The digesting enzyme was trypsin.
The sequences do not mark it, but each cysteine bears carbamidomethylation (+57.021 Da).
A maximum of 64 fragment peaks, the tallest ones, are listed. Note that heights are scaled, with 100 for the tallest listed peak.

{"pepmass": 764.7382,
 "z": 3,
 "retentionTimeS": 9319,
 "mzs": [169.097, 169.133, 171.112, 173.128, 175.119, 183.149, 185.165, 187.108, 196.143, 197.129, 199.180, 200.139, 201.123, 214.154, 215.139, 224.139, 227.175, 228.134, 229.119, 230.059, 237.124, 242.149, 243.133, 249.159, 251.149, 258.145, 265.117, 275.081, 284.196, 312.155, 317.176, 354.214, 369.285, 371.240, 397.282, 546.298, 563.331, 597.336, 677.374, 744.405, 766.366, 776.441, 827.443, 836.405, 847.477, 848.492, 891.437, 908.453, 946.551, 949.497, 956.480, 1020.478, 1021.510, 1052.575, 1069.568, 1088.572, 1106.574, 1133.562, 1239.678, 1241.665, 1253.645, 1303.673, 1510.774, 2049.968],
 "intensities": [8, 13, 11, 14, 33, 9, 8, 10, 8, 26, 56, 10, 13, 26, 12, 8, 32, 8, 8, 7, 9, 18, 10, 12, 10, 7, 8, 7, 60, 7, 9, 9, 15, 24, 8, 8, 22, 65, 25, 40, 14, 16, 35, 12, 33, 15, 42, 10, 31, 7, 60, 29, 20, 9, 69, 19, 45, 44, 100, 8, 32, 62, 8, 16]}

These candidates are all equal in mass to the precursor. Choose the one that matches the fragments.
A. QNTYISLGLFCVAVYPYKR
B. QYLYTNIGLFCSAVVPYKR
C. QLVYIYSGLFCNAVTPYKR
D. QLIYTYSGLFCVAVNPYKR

The answer is D.

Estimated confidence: 90%
Fragment matches: 175.119: y1 | 563.331: y4 | 677.374: y5 | 776.441: y6 | 847.477: y7 | 946.551: y8 | 1106.574: y9 | 1253.645: y10 | 1510.774: y13 | 242.149: b2 | 546.298: y4-NH3 | 224.139: b2-H2O | 908.453: b8-H2O | 214.154: a2 | 258.145: int(SGL)